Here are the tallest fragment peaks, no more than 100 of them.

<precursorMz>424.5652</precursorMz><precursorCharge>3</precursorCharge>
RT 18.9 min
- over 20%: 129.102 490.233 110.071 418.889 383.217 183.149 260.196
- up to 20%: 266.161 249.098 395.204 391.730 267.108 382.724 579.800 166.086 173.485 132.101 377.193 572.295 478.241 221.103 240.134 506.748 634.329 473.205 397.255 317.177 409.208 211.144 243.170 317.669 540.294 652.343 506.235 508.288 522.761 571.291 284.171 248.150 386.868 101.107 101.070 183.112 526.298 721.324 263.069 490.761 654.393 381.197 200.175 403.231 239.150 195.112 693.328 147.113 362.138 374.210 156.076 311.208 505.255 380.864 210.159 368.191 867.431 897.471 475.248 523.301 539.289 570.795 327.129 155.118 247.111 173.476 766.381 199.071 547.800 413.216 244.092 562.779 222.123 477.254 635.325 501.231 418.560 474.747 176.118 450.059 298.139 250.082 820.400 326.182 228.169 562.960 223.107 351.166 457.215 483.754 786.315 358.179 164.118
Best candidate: KVM(ox)DQKEHKL [99%]
PTMs: oxidation on M3; Calculated mass: 1270.6704 Da; Error: +2.7 ppm; Share of listed intensity explained: 43%; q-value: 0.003; From protein: Heterogeneous nuclear ribonucleoprotein D0 (HNRNPD, Q14103); Residues: 153-162; Observed mass: 1270.674 Da
Annotation:
490.233: b4
110.071: imm(H)
418.889: p-17^3
383.217: y6-17^2
260.196: y2
395.204: int(KEH)
391.730: y6^2
382.724: y6-18^2
132.101: y1
377.193: int(KEH-18)
572.295: y9^2
506.748: b8^2
473.205: b4-17
397.255: y3
211.144: b2-17
243.170: y2-17
540.294: y9-64^2
508.288: y4-18
522.761: y8^2
101.107: a1
101.070: imm(Q)
526.298: y4
490.761: y8-64^2
654.393: y5
200.175: a2
403.231: p-64^3
362.138: int(VM(ox)D)
311.208: b3-64
210.159: b2-18
897.471: y7
523.301: int(KEHK)
570.795: b9^2
501.231: int(DQKE)
418.560: p-18^3
228.169: b2
358.179: b3-17

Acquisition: Sample species: Homo sapiens. Sample details: run type: fraction series; strain: SK-N-MC expressing HLA-A*02:01; material: cells; health: Ewing sarcoma; treatment: interferon gamma; dose: 100 IU/mL; time: 24 h; extract: HLA class I peptides (bb7.2 immunoprecipitation); fraction: 10. The workflow contained no protease digestion step. The spectra come from Orbitrap Fusion, and fragmentation was by HCD.